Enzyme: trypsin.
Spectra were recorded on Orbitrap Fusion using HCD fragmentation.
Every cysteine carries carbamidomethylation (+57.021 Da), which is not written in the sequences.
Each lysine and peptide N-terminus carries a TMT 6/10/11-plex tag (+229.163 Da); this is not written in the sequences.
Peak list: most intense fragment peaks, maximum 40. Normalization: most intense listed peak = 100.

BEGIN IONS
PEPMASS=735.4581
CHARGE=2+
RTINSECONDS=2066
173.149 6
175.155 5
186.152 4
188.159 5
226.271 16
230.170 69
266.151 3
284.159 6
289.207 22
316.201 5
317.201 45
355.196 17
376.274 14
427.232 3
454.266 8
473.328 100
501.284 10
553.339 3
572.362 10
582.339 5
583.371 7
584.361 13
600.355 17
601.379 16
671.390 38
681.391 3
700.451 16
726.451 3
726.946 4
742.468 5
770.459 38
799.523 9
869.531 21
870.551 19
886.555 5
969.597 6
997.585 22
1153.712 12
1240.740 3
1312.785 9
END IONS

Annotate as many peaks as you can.
230.170 = intact tag, 266.151 = PSV-H2O internal, 284.159 = PSV internal, 289.207 = a1, 317.201 = b1, 355.196 = PSVA internal, 376.274 = y1, 454.266 = PSVAV internal, 473.328 = y2, 501.284 = b3, 572.362 = a4, 582.339 = b4-H2O, 583.371 = y3-H2O, 584.361 = y3-NH3, 600.355 = b4, 601.379 = y3, 671.390 = b5, 700.451 = y4, 726.451 = precursor-H2O(2+), 726.946 = precursor-NH3(2+), 742.468 = a6, 770.459 = b6, 799.523 = y5, 869.531 = b7, 870.551 = y6, 969.597 = a8, 997.585 = b8, 1153.712 = y9

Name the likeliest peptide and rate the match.
  SPSVAVVQPK (0.99)